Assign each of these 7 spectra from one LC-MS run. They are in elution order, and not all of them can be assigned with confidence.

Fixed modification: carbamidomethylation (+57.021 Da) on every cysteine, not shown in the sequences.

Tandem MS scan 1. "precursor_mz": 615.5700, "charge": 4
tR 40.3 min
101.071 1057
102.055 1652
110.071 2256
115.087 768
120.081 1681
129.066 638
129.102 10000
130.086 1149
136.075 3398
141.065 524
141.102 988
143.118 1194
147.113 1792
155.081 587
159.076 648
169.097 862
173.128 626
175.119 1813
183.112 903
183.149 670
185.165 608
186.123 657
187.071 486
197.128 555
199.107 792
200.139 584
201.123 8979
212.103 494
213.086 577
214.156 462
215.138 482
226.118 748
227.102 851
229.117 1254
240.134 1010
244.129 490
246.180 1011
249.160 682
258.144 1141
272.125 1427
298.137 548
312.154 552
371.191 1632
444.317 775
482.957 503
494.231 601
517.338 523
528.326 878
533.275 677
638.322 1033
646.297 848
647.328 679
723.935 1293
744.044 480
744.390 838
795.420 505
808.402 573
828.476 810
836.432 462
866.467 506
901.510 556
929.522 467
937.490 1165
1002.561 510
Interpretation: DLEGLSQRHEEKVAAYDKLEK via the M+1 peak, high, 90%
Calculated monoisotopic mass: 2457.2500 Da; Protein's organism: Homo sapiens
Marked peaks:
m/z 101.071: Imm-Q
m/z 102.055: Imm-E
m/z 110.071: Imm-H
m/z 129.102: y1-H2O
m/z 130.086: y1-NH3
m/z 136.075: Imm-Y
m/z 147.113: y1
m/z 201.123: a2
m/z 229.117: b2
m/z 258.144: y2-H2O
m/z 517.338: y4
m/z 744.044: y19 3+
m/z 795.420: y6
m/z 866.467: y7
m/z 937.490: y8

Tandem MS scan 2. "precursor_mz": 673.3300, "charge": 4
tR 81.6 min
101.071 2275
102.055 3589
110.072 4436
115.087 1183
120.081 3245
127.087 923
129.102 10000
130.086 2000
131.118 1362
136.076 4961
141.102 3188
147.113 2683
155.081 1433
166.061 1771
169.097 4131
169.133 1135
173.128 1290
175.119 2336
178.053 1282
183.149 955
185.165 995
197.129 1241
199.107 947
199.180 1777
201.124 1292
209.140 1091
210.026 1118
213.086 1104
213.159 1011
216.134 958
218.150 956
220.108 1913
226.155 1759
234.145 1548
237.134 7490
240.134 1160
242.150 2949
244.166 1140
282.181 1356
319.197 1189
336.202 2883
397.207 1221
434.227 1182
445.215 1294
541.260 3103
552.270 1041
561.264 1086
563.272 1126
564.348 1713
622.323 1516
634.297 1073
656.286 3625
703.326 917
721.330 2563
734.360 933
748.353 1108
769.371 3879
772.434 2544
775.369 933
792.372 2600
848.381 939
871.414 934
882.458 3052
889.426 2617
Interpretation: IQKYEEAEKDCTQ[Deamidated]AILLDGSYSK, very low, 35% / IQKYEEAEKDCTQAILLDGSYSK via the M+1 peak, very low, 30% / IQ[Deamidated]KYEEAEKDCTQAILLDGSYSK, very low, 20%
Protein's organism: Homo sapiens
Marked peaks (top candidate):
m/z 101.071: Imm-Q
m/z 102.055: Imm-E
m/z 129.102: y1-H2O
m/z 130.086: y1-NH3
m/z 136.076: Imm-Y
m/z 147.113: y1
m/z 199.107: y3 2+
m/z 216.134: y2-H2O
m/z 234.145: y2
m/z 242.150: b2
m/z 397.207: y3
m/z 541.260: y5
m/z 656.286: y6
m/z 769.371: y7
m/z 848.381: b14 2+
m/z 882.458: y8

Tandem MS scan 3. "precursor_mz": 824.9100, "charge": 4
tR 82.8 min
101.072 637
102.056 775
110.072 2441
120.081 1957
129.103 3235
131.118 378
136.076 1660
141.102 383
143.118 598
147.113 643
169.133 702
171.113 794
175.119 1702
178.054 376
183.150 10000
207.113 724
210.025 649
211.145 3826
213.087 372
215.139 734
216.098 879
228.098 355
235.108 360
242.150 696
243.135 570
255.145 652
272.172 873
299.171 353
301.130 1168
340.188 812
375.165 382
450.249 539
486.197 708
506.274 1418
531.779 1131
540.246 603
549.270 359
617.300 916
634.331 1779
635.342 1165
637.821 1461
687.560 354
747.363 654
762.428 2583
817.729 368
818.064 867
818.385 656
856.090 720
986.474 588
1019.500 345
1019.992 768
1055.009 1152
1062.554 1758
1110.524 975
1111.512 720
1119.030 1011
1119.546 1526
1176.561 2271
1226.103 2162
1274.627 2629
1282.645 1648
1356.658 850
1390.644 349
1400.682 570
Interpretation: PLEGTSFIVDQANRPHCVPDYHKQYAPR via the M+1 peak, high, 90%
Calculated monoisotopic mass: 3294.5993 Da; Protein's organism: Homo sapiens
Marked peaks:
m/z 101.072: Imm-Q
m/z 102.056: Imm-E
m/z 110.072: Imm-H
m/z 120.081: Imm-F
m/z 136.076: Imm-Y
m/z 175.119: y1
m/z 183.150: a2
m/z 207.113: internal SF-CO
m/z 211.145: b2
m/z 213.087: internal PD
m/z 215.139: internal LE-CO
m/z 235.108: internal SF
m/z 243.135: internal LE
m/z 255.145: y2-NH3
m/z 272.172: y2
m/z 301.130: internal YH
m/z 340.188: b3
m/z 450.249: y7 2+
m/z 506.274: y4
m/z 531.779: y8 2+
m/z 617.300: y5-NH3
m/z 634.331: y5
m/z 637.821: y10 2+
m/z 762.428: y6
m/z 817.729: y20 3+
m/z 818.064: y20 3+ isotope
m/z 1019.500: y16 2+
m/z 1055.009: y17 2+
m/z 1062.554: y8
m/z 1110.524: y18-NH3 2+
m/z 1176.561: y19 2+
m/z 1226.103: y20 2+
m/z 1274.627: y10
m/z 1282.645: y21 2+
m/z 1356.658: y11-NH3

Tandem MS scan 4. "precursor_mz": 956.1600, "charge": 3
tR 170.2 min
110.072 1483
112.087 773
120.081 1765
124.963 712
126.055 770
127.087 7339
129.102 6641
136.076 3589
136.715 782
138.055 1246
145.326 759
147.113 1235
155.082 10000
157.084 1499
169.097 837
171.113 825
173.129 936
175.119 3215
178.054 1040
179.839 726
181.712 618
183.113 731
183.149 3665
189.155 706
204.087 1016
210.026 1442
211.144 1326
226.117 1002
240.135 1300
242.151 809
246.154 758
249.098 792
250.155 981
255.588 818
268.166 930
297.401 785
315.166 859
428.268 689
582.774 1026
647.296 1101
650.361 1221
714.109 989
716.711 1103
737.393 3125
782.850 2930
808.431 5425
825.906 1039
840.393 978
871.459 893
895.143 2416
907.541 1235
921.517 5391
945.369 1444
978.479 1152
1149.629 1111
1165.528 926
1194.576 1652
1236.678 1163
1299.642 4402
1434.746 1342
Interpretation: GPLPLSSQHRGDADQASNILASFGLSAR via the M+1 peak, high, 90%
Calculated monoisotopic mass: 2864.4529 Da; Protein's organism: Homo sapiens
Marked peaks:
m/z 110.072: Imm-H
m/z 112.087: Imm-R-NH3
m/z 120.081: Imm-F
m/z 127.087: a2
m/z 155.082: b2
m/z 171.113: internal GL
m/z 175.119: y1
m/z 183.149: internal PL-CO
m/z 211.144: internal PL
m/z 246.154: y2
m/z 250.155: b3-H2O
m/z 268.166: b3
m/z 315.166: internal SNI
m/z 428.268: y4-H2O
m/z 650.361: y6
m/z 737.393: y7
m/z 808.431: y8
m/z 921.517: y9
m/z 1194.576: y23 2+
m/z 1299.642: y25 2+
m/z 1434.746: y14

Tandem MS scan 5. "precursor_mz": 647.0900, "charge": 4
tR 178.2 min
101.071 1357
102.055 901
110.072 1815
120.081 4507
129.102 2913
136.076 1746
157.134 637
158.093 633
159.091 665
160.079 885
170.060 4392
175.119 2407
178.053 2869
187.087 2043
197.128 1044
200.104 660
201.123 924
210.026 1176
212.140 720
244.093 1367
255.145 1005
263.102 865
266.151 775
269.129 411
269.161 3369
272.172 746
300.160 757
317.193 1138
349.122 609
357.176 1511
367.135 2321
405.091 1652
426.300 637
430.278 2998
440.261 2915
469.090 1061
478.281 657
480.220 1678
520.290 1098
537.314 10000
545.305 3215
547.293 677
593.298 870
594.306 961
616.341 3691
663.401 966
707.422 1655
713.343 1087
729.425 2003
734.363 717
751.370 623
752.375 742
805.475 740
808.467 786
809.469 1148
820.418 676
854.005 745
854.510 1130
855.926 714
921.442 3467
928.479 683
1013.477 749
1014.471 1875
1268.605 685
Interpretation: QDLLAKCDRVDQ[Deamidated]LTAQLADLAAR, low, 40% / QDLLAKCDRVDQLTAQLADLAAR via the M+1 peak, very low, 25% / QDLLAKCDRVDQLTAQ[Deamidated]LADLAAR, very low, 25%
Protein's organism: Homo sapiens
Marked peaks (top candidate):
m/z 101.071: a1
m/z 158.093: y1-NH3
m/z 175.119: y1
m/z 244.093: b2
m/z 300.160: y6-NH3 2+
m/z 317.193: y3
m/z 357.176: b3
m/z 430.278: y4
m/z 545.305: y5
m/z 616.341: y6
m/z 713.343: b12-H2O 2+
m/z 729.425: y7
m/z 855.926: b15-H2O 2+

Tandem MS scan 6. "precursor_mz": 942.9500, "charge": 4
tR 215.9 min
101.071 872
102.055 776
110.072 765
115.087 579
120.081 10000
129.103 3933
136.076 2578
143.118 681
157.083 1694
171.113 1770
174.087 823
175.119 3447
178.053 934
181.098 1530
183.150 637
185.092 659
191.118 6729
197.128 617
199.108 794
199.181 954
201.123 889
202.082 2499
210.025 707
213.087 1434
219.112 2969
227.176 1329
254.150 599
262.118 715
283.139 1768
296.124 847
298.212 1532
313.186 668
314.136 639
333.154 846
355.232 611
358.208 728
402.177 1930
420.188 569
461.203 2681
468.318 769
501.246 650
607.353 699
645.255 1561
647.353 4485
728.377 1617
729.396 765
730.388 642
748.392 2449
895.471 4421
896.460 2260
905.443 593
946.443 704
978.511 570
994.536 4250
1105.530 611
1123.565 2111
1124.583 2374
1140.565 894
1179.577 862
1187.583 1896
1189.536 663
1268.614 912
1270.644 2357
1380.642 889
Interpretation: AFNSVDPTFDN[Deamidated]SVPSKSEAKDNFFEVFTPVFER, low, 50% / AFNSVDPTFDNSVPSKSEAKDNFFEVFTPVFER via the M+1 peak, very low, 35% / anything else, very low, 15%
The 1 Da shift has two readings: isotope or deamidation.
Protein's organism: Homo sapiens
Marked peaks (top candidate):
m/z 102.055: Imm-E
m/z 120.081: Imm-F
m/z 171.113: internal PT-CO
m/z 174.087: internal NS-CO
m/z 175.119: y1
m/z 181.098: internal PT-H2O
m/z 185.092: internal PS
m/z 191.118: a2
m/z 197.128: internal VP
m/z 199.108: internal PT
m/z 202.082: internal NS
m/z 213.087: internal DP
m/z 219.112: b2
m/z 262.118: internal FN
m/z 296.124: internal DPT-H2O
m/z 313.186: internal PSK
m/z 314.136: internal DPT
m/z 333.154: b3
m/z 402.177: b4-H2O
m/z 420.188: b4
m/z 461.203: internal DPTF
m/z 501.246: b5-H2O
m/z 647.353: y5
m/z 730.388: y6-H2O
m/z 748.392: y6
m/z 895.471: y7
m/z 994.536: y8
m/z 1123.565: y9
m/z 1187.583: y20 2+
m/z 1270.644: y10

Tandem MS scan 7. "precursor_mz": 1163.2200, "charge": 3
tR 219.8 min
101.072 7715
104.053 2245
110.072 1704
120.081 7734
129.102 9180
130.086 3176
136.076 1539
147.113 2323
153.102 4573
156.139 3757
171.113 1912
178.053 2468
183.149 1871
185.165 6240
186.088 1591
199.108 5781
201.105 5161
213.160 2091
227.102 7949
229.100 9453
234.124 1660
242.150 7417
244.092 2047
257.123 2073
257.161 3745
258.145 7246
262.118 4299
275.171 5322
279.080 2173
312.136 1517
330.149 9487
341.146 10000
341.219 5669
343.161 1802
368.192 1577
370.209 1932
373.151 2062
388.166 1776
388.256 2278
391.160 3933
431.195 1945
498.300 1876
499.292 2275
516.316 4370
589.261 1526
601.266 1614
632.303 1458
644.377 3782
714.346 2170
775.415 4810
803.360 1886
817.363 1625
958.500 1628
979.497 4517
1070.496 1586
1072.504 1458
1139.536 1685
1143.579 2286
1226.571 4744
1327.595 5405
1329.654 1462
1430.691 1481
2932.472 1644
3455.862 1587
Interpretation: VLQFNEVGANAVTPMTPENFTSCGFMQQIQK via the M+1 peak, moderate, 70% / VLQFNEVGANAVTPMTPEN[Deamidated]FTSCGFMQQIQK, very low, 15%
The 1 Da shift has two readings: isotope or deamidation.
Protein's organism: Homo sapiens
Marked peaks (top candidate):
m/z 101.072: Imm-Q
m/z 104.053: Imm-M
m/z 120.081: Imm-F
m/z 129.102: y1-H2O
m/z 130.086: y1-NH3
m/z 147.113: y1
m/z 185.165: a2
m/z 213.160: b2
m/z 257.123: internal ANA
m/z 257.161: y2-H2O
m/z 258.145: y2-NH3
m/z 275.171: y2
m/z 312.136: internal TPM-H2O
m/z 330.149: internal TPM
m/z 341.146: internal PEN
m/z 341.219: b3
m/z 343.161: internal NEV
m/z 370.209: internal QQI
m/z 373.151: internal FNE-H2O
m/z 388.166: internal MQQ
m/z 388.256: y3
m/z 391.160: internal FNE
m/z 431.195: internal TPMT
m/z 498.300: y4-H2O
m/z 499.292: y4-NH3
m/z 516.316: y4
m/z 589.261: internal PENFT
m/z 644.377: y5
m/z 714.346: b6-NH3
m/z 775.415: y6
m/z 958.500: b9
m/z 979.497: y8
m/z 1139.536: y9
m/z 1143.579: b11
m/z 1226.571: y10

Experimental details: The sample material stems from Homo sapiens. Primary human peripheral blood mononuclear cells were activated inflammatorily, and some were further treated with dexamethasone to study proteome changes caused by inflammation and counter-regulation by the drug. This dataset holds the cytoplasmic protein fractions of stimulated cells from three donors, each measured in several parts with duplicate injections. Sample conditions: material: peripheral blood mononuclear cells; treatment: inflammatory stimulation; extract: cytoplasmic protein fraction; method: Q Exactive, shotgun LC-MS/MS. enzyme=trypsin. These are HCD spectra.